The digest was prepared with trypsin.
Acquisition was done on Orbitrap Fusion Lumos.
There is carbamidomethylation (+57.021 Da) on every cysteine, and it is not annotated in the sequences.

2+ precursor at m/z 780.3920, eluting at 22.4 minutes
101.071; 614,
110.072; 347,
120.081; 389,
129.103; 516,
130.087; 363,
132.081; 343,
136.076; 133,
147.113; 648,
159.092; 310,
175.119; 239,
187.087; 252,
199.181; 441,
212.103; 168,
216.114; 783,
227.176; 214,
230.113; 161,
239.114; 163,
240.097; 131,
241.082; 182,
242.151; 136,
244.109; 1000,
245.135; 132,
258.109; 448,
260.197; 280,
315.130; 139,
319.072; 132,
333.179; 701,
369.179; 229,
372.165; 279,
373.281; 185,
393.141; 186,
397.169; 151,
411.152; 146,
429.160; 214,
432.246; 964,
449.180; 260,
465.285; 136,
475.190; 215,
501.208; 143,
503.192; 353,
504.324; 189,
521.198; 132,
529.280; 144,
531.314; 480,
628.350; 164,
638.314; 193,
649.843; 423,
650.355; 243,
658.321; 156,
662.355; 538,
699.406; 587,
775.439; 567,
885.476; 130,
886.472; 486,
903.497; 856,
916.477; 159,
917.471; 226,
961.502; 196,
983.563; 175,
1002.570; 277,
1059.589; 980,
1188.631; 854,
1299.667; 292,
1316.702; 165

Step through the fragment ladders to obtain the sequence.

The 2+ precursor ion, m/z 780.3920, has neutral mass 1558.769 Da.

y series from the C-terminal end, starting value H2O + H+ (19.018):
y1 147.113: +128.095 = K
y? 333.179: +186.066 = a gap, perhaps W, or A + D, or E + G
y? 432.246: +99.067 = V
y? 531.314: +99.068 = V
y? 662.355: +131.041 = M
y? 775.439: +113.084 = L/I
y? 903.497: +128.058 = Q
y? 1002.570: +99.073 = V
y? 1059.589: +57.019 = G
y? 1188.631: +129.042 = E
y? 1316.702: +128.071 = Q
Delta (MH+ - last y): 243.07 = a gap, perhaps D + Q, or E + N

Series: b; read from: N-terminus; start: a proton (1.007):
b2 244.109: +243.102 = a gap, perhaps D + Q, or E + N, or G + W
b3 372.165: +128.056 = Q
b4 501.208: +129.043 = E

From these steps alone: {243.102}QEGVQLMVV{186.066}K. Mass does not tell L from I, so L stands for either.

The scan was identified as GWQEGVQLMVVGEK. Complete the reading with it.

GW accounts for the 243.102 gap (calc. 243.101).
GE accounts for the 186.066 gap (calc. 186.064).
Total: 1558.781 Da calculated, 1558.769 Da from the precursor.

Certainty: 0.90
What each peak is:
101.071: imm. Q
129.103: y1-H2O+
130.087: y1-NH3+
147.113: y1+
159.092: imm. W
216.114: a2+
230.113: QE-CO internal
240.097: QE-H2O internal
242.151: QL internal
244.109: b2+
258.109: QE internal
315.130: QEG internal
333.179: y3+
372.165: b3+
432.246: y4+
501.208: b4+
531.314: y5+
649.843: y12-H2O++
662.355: y6+
775.439: y7+
886.472: y8-NH3+
903.497: y8+
1002.570: y9+
1059.589: y10+
1188.631: y11+
1299.667: y12-NH3+
1316.702: y12+